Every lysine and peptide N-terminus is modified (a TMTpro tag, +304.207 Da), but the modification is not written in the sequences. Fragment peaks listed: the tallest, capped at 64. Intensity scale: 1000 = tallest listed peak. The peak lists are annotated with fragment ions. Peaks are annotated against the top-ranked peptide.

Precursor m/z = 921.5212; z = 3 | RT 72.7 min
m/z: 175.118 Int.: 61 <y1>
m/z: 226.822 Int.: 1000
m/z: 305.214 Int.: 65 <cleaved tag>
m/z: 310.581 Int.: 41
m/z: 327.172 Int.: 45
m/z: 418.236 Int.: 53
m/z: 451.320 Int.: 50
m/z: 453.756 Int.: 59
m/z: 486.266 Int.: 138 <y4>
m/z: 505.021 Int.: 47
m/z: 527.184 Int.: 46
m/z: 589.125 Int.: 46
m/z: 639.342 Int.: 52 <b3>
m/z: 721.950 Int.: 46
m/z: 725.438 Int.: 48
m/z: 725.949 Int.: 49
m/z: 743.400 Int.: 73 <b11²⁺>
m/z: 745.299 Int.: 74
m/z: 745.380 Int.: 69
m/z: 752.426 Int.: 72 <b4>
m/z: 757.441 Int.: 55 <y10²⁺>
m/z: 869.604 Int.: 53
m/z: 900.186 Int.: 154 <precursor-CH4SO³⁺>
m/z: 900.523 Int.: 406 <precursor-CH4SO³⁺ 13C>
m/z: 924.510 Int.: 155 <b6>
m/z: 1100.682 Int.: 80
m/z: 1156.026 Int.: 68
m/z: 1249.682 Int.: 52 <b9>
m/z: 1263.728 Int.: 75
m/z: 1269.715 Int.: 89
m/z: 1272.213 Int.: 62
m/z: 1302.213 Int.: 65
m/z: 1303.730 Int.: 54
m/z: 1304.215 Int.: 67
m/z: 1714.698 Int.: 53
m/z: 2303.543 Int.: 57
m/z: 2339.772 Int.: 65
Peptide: NYGITAPIDVHLM[Oxidation]VKPVDR 90%
Mods: oxidation on M13 | Precursor error: -1.0 ppm | Share of listed intensity explained: 34% | Precursor neutral mass: 2761.542 Da

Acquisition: Digest: trypsin. The peptides were measured on Orbitrap Fusion Lumos.